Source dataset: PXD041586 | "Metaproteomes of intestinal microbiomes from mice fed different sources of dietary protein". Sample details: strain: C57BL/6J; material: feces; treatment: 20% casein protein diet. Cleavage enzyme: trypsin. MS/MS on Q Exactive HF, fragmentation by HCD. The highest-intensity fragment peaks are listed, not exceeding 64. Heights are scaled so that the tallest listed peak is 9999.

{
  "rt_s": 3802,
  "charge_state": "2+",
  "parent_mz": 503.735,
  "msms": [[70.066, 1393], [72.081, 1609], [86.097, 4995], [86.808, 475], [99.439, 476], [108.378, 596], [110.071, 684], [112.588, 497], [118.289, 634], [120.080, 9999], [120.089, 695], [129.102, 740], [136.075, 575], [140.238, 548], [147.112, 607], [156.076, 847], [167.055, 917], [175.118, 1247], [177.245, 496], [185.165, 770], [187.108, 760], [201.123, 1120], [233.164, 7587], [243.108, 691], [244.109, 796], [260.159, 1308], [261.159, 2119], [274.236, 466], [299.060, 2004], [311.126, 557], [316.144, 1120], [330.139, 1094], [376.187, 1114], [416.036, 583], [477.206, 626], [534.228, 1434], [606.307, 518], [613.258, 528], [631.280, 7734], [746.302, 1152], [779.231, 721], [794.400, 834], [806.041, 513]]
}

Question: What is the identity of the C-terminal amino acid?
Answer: H, that is, histidine.

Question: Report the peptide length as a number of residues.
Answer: 9 residues long.

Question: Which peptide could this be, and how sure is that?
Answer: FLDPGFSSH
Reliability: almost certain, 99%
Other candidates: -

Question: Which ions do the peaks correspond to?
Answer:
70.066 → immonium P
86.097 → immonium L/I
110.071 → immonium H
120.080 → immonium F
156.076 → y1
233.164 → a2
243.108 → y2
261.159 → b2
316.144 → y6^2
330.139 → y3
376.187 → b3
477.206 → y4
534.228 → y5
631.280 → y6
746.302 → y7